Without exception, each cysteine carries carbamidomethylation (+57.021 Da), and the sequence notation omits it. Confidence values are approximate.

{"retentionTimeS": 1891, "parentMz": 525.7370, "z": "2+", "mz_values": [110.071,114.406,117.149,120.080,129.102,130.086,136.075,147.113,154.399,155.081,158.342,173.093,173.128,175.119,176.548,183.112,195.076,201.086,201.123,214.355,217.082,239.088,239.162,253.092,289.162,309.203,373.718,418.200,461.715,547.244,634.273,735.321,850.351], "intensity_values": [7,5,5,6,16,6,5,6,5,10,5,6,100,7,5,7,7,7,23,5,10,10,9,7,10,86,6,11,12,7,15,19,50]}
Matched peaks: 173.128 a2; 175.119 y1; 183.112 b2-H2O; 201.123 b2; 217.082 int DT; 289.162 y3; 418.200 y4; 547.244 y5; 634.273 y6; 735.321 y7; 850.351 y8
Peptide call: SLDTSEEGGR, probability 99%
Chemical formula: C40H67N13O20
Error: -2.9 ppm
Share of listed intensity explained: 52%
Protein match: Non-SMC condensin I complex, subunit G (Ncapg, E9PWG6)
Protein's organism: Mus musculus
Precursor neutral mass: 1049.459 Da
Residues the ladder does not order: S1-L2

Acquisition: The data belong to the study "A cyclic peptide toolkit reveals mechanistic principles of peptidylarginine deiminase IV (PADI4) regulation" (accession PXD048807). The sample comes from Mus musculus. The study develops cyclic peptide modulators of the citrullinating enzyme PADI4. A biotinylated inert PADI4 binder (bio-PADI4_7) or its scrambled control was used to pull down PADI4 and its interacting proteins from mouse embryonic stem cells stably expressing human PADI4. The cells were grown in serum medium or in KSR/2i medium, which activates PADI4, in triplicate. Sample conditions: strain: E14 mouse embryonic stem cells; material: cell lysate; genotype: stable expression of human PADI4; extract: cyclic peptide pull-down. Enzymatic digestion was performed using trypsin. Measured on Q Exactive (HCD).